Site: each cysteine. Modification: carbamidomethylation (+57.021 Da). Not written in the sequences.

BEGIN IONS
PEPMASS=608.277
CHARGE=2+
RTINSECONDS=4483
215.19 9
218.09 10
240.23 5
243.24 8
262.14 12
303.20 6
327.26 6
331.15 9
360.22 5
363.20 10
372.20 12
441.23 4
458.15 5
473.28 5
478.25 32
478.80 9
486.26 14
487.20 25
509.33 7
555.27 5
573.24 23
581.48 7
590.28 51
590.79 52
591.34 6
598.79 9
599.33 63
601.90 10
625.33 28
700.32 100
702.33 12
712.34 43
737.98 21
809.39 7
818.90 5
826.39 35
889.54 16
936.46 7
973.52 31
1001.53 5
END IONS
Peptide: ELFNSFDTDK
Estimated confidence: high
Molecular formula: C54H78N12O20; Theoretical neutral mass: 1214.5455 Da; Explained intensity: 50%; Source protein: Fimbrin (AB1Y20_003342, A0AB34JAL3); Location: 475-484; Organism: Prymnesium parvum; Measured neutral mass: 1214.539 Da; Residues the ladder does not order: E1-L2, D9-K10
Explained peaks: a2 215.19, b2 243.24, y2 262.14, y3 363.20, b3-H2O 372.20, y4 478.25, b4-H2O 486.26, b4-NH3 487.20, b5-H2O 573.24, b5 591.34, precursor-H2O^2+ 599.33, y5 625.33, y6 712.34, y7-NH3 809.39, y7 826.39, b8-H2O 936.46, y8 973.52

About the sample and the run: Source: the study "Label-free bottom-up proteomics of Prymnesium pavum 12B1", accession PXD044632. The biological source of the sample is Prymnesium parvum. Sample details: strain: 12B1; material: lyophilized cell pellet; extract: tryptic peptides (urea/SDS lysate). Digest: trypsin. Spectra were acquired by CID fragmentation; the instrument was Orbitrap Fusion. Fragment tolerance: 0.5 m/z.